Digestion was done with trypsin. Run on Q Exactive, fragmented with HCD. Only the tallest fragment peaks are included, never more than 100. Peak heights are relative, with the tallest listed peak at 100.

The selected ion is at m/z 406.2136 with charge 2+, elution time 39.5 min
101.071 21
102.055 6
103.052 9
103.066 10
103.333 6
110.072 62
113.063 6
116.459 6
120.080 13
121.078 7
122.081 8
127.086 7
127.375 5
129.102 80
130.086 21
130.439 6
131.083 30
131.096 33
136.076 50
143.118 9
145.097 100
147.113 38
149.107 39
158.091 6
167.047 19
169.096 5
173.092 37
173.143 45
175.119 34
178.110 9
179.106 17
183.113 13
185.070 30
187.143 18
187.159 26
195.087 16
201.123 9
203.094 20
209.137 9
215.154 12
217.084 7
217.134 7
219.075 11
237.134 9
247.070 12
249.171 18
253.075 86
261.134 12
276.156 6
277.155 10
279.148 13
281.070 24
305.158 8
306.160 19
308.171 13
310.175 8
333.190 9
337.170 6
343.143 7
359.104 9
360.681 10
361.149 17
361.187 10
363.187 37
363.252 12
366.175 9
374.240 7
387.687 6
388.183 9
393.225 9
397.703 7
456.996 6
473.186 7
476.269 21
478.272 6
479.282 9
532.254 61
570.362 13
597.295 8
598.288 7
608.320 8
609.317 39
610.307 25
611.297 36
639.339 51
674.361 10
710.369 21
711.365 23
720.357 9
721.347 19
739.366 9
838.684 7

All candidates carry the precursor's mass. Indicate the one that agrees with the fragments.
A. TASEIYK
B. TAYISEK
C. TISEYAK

B fits best. Matching the b and y ions to the spectrum gives 5 for A, 7 for B and 3 for C.

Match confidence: very high, 99%
Labelled peaks:
147.113	y1
276.156	y2
363.187	y3
476.269	y4
639.339	y5
710.369	y6
173.092	b2
129.102	y1-H2O
130.086	y1-NH3
145.097	a2
397.703	precursor-NH3^2
102.055	E immonium
136.076	Y immonium